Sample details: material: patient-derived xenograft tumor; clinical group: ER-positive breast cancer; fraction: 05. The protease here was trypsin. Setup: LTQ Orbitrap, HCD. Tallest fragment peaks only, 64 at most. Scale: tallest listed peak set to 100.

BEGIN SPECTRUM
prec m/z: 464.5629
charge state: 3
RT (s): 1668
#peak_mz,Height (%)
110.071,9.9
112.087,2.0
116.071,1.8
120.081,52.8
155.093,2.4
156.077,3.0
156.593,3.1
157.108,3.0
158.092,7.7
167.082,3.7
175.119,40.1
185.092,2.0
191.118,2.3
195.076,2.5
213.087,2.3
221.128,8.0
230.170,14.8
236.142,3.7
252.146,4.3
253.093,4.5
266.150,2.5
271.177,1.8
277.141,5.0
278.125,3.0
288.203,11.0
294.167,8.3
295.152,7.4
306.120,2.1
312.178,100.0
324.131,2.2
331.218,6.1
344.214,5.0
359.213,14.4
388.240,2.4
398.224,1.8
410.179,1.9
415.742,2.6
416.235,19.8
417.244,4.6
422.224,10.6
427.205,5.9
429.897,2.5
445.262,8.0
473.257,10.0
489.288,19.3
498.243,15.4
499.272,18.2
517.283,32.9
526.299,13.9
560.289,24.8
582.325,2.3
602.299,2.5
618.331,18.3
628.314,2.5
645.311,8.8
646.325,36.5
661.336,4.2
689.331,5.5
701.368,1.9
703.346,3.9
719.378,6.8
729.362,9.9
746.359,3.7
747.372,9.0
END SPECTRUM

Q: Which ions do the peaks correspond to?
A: y1 175.12, y2 312.18, y2++ 156.59, y3 427.21, y4 498.24, y5 645.31, y6 746.36, b1 359.21, b2 416.24, b3 517.28, b4 646.33, b5 747.37, y1-H2O 157.11, y1-NH3 158.09, y2-H2O 294.17, y2-NH3 295.15, y3-NH3 410.18, b2-H2O 398.22, b3-H2O 499.27, b4-H2O 628.31, b5-H2O 729.36, a1 331.22, a2 388.24, a3 489.29, a4 618.33, a5 719.38, int. DH 253.09, int. ADH 324.13, imm. H 110.07, imm. R-NH3 112.09, imm. F 120.08, cleaved tag 230.17

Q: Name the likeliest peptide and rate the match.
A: (tmt)-EGTETFADHR
Confidence: 0.99

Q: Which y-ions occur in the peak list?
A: y1, y2, y3, y4, y5 and y6.

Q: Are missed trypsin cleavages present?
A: Missed cleavages: none.

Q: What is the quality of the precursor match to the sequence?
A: The mass error is -0.8 ppm, as the calculated m/z is 464.5633.